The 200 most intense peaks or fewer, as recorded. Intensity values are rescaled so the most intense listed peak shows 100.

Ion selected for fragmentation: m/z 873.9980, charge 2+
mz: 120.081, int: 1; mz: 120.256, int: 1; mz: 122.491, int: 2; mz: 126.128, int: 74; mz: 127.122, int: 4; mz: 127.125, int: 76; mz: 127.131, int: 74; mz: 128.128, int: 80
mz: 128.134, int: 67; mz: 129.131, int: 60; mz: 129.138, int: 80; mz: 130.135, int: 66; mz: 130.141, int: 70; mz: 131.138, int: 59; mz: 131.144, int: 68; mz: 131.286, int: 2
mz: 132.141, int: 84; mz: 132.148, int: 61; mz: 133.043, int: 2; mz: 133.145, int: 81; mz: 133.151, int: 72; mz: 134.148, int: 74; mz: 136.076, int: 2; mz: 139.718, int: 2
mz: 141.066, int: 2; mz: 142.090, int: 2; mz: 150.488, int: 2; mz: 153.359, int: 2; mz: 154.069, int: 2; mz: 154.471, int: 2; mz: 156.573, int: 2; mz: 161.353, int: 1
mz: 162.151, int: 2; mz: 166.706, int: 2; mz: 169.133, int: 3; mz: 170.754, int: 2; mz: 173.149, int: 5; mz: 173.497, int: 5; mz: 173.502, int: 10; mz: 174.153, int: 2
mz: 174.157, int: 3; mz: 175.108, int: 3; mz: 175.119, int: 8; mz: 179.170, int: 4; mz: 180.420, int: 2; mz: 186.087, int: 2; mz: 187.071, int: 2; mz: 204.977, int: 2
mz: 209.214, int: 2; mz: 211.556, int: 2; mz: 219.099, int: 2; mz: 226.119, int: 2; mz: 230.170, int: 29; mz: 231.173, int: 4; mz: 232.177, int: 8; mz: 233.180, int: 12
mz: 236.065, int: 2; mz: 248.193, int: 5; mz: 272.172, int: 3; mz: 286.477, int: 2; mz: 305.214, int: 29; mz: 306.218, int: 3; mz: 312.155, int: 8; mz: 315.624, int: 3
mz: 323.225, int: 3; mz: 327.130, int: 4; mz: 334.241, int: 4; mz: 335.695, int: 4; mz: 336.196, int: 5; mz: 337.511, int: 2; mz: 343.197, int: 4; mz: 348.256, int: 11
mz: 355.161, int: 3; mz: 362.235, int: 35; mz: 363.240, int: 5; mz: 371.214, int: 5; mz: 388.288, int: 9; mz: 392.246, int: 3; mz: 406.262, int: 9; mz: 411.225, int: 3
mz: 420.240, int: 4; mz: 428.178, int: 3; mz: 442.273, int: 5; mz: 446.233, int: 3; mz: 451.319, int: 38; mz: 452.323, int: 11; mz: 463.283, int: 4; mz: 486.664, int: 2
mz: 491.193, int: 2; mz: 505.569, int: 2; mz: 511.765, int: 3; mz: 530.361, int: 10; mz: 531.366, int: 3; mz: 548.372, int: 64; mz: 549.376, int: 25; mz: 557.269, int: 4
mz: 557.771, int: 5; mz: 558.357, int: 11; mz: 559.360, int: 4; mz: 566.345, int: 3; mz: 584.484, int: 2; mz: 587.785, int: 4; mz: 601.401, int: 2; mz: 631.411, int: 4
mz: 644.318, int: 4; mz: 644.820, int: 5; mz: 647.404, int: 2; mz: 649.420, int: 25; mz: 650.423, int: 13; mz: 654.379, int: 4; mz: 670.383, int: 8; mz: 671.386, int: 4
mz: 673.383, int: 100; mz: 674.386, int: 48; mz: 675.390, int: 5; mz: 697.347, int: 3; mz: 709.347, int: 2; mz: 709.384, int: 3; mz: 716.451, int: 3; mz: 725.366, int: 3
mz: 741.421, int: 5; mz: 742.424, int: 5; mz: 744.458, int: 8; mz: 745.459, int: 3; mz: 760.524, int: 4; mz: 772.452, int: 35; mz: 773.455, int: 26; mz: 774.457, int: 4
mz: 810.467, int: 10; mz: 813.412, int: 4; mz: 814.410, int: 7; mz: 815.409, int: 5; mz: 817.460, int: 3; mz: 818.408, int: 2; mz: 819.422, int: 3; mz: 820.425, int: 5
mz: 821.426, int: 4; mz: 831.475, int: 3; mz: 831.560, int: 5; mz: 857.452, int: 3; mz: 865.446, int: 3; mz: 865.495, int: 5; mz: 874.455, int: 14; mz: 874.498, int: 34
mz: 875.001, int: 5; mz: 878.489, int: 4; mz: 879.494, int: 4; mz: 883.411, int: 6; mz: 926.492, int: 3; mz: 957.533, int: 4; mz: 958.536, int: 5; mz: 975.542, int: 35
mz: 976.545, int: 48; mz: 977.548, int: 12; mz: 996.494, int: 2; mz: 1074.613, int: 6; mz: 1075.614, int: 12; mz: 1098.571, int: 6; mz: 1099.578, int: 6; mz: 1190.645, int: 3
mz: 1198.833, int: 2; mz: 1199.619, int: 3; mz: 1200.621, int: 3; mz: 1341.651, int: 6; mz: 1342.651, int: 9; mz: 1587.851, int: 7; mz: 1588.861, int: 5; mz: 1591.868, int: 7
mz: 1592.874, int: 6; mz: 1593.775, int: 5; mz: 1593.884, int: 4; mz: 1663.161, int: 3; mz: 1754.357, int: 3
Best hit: [+304.2071]-GPVDVPGGDTPK[+304.2071] (very high)
Mods: a TMTpro tag on the N-terminus and a TMTpro tag on K12
Calculated mass: 1745.9809 Da
Matched intensity: 75%
Cleavages seen: 8 of 11
Protein's organism: Rattus norvegicus
Residues the ladder does not order: P2-V3, G7-D9
What each peak is:
reporter: 126.128
reporter: 127.122
reporter: 127.125
reporter: 127.131
reporter: 128.128
reporter: 128.134
reporter: 129.131
reporter: 129.138
reporter: 130.135
reporter: 130.141
reporter: 131.138
reporter: 131.144
reporter: 132.141
reporter: 132.148
reporter: 133.145
reporter: 133.151
reporter: 134.148
whole tag: 305.214
whole tag iso1: 306.218
int. PVD: 312.155
int. PGGD: 327.130
a1: 334.241
b1: 362.235
b1 iso1: 363.240
int. PVDV: 411.225
int. PGGDT: 428.178
y1: 451.319
y1 iso1: 452.323
a3: 530.361
a3 iso1: 531.366
y2: 548.372
y2 iso1: 549.376
b3: 558.357
b3 iso1: 559.360
y3-H2O: 631.411
y3: 649.420
y3 iso1: 650.423
b4: 673.383
b4 iso1: 674.386
b4 iso2: 675.390
a5: 744.458
a5 iso1: 745.459
b5: 772.452
b5 iso1: 773.455
b5 iso2: 774.457
y6: 878.489
y6 iso1: 879.494
y7-H2O: 957.533
y7-H2O iso1: 958.536
y7: 975.542
y8: 1074.613
b9: 1098.571
b9 iso1: 1099.578
b10: 1199.619
b10 iso1: 1200.621

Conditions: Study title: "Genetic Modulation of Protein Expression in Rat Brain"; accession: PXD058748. Sample species: Rattus norvegicus. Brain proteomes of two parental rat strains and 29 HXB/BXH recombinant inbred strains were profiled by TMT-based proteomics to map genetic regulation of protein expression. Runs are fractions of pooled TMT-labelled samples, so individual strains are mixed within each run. Recorded for this sample: material: whole brain. Digestion of the proteins employed trypsin. The fragmentation method was HCD, and the measurements were made on Orbitrap Fusion.